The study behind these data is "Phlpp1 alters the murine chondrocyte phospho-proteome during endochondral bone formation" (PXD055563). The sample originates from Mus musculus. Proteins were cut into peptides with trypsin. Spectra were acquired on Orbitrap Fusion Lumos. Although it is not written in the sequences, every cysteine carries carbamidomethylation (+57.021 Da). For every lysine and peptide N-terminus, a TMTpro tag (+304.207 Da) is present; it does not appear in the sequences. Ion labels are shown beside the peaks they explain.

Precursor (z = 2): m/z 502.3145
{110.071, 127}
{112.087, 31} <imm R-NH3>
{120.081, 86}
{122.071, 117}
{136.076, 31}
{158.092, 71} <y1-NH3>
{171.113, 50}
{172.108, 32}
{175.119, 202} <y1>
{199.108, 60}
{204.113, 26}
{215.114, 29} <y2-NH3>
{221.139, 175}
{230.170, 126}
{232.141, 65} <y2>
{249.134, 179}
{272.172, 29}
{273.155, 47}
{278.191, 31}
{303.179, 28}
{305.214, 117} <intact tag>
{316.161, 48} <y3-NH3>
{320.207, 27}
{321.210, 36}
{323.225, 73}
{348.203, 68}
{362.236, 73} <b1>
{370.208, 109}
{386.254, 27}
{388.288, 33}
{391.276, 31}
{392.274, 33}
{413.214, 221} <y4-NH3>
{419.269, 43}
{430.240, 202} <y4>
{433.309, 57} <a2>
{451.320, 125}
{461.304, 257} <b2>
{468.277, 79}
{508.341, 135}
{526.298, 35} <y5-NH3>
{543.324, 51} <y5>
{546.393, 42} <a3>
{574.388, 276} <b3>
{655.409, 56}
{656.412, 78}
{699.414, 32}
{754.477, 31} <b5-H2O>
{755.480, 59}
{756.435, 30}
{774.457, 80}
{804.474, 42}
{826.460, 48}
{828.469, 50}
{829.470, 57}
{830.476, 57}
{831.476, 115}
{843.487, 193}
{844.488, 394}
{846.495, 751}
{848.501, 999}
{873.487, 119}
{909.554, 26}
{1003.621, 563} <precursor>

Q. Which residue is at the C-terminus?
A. Arginine, i.e. R.

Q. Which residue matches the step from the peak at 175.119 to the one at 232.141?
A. Taking the difference yields 57.022, in agreement with glycine (G), residue mass 57.021.

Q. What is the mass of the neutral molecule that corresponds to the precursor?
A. The calculation (m/z − 1.00728) × 2 returns 1002.614 Da.

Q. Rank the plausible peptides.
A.
  GVIPTGR (probable, 95%)

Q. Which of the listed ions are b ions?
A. b1, b2 and b3.